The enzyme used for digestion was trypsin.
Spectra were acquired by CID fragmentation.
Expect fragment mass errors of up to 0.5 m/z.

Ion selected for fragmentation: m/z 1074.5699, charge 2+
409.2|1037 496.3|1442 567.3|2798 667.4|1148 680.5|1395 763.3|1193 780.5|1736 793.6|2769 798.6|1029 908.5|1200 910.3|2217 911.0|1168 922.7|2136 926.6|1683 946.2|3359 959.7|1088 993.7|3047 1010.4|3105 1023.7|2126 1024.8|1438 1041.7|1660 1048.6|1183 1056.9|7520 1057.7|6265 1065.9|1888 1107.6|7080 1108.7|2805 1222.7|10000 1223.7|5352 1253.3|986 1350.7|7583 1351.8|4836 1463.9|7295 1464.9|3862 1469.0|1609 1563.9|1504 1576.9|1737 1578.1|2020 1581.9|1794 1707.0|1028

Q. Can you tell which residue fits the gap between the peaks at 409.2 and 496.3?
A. The difference is 87.1, which corresponds to serine (S), residue mass 87.0.

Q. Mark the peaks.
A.
409.2,y3
496.3,y4
567.3,y5
680.5,y6
793.6,y7
922.7,y8
993.7,y9
1107.6,y10
1222.7,y11
1350.7,y12
1463.9,y13
1576.9,y14
946.2,y17(2+)
1010.4,y18(2+)
798.6,b7
926.6,b8
1041.7,b9
1469.0,b13
1581.9,b14
667.4,b6-H2O
780.5,b7-H2O
908.5,b8-H2O
1023.7,b9-H2O
1563.9,b14-H2O
1065.9,precursor-H2O(2+)
1024.8,b9-H2O M+1
1108.7,y10 M+1
1223.7,y11 M+1
1351.8,y12 M+1
1464.9,y13 M+1
1578.1,y14 M+1

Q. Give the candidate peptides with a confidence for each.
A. {"EKANELLKDNAELIASFSR": "almost certain"}

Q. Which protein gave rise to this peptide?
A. Fructose-bisphosphate aldolase class 1 (fda, A6QK93), residues 244 to 262.